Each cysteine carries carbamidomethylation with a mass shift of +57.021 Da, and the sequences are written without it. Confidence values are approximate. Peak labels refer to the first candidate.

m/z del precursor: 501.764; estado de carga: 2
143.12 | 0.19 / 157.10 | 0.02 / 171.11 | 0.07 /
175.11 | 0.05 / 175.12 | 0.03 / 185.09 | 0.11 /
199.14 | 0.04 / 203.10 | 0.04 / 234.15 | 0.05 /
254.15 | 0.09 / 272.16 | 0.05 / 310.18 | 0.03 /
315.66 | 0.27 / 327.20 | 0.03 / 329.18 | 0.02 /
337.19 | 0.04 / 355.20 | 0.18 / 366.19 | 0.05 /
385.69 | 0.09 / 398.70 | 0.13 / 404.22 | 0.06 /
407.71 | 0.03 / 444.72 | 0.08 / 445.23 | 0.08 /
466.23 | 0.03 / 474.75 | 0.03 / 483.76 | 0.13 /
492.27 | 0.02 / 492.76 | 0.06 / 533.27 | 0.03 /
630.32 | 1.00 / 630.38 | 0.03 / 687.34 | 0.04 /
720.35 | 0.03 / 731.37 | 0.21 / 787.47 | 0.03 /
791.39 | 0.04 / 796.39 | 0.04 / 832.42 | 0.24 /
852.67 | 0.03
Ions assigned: y1 +R (175.12); y3 +TQ (404.22); y4 +E (533.27); y5 +P (630.32); y5++ (315.66); y6 +T (731.37); y6++ (366.19); y7 +T (832.42); b2 +GL (171.11); b3 +T (272.16); y7-H2O++ (407.71); b3-H2O (254.15); b4-H2O (355.20); a2 (143.12); prec-H2O++ (492.76); int TT-CO (175.11); int TT-H2O (185.09); int TT (203.10)
Call: GLTTPETQR
Match probability: 0.99
PTMs: none
Theoretical neutral mass: 1001.5142 Da
Bonds covered: 6 of 8
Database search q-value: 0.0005
Protein: Prephenate dehydratase (pheA, A0A916P057)
Protein's organism: Dehalococcoides mccartyi
Neutral mass: 1001.513 Da

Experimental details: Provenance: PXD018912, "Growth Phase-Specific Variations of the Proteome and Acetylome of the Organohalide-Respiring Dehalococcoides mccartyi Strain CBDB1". Sample source (organism): Dehalococcoides mccartyi CBDB1. Experimental condition: strain: CBDB1; material: cells; medium: carbonate-buffered synthetic medium with acetate, hydrogen and 1,2,3-trichlorobenzene. The proteins had been digested by trypsin.